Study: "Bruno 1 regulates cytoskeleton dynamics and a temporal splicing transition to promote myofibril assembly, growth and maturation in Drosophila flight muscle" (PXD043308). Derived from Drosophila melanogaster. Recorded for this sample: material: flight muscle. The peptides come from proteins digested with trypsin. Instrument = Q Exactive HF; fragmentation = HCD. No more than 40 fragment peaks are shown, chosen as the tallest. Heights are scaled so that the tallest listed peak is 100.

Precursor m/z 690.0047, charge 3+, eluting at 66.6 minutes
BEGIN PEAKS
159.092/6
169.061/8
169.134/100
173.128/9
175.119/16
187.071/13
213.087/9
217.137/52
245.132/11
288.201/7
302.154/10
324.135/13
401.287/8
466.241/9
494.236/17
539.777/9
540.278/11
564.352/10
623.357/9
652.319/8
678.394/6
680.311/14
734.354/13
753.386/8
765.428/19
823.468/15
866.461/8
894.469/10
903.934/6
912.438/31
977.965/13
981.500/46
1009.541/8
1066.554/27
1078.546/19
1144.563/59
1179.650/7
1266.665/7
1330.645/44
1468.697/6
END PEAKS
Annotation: 159.092 = imm W, 169.061 = internal GE-H2O, 175.119 = y1, 187.071 = internal GE, 217.137 = a2, 245.132 = b2, 288.201 = y2, 302.154 = b3, 401.287 = y3, 564.352 = y4, 678.394 = y5, 734.354 = y11²⁺, 765.428 = y6, 894.469 = y7, 903.934 = y15-NH3²⁺, 912.438 = y15²⁺, 977.965 = y16²⁺, 981.500 = y8, 1144.563 = y9, 1330.645 = y10
Proposed peptides:
* LMGLGEHWYSESNYILR (99%)
Modifications: none; Elemental formula: C94H138N24O27S; Monoisotopic mass: 2066.9884 Da; Precursor error: +1.9 ppm; Explained intensity: 55%; Bonds covered: 14 of 16; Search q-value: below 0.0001; From protein: Larval serum protein 1 alpha chain (Lsp1alpha, P11995); Position in protein: 257-273; Observed mass: 2066.992 Da; Residues the ladder does not order: L4-E6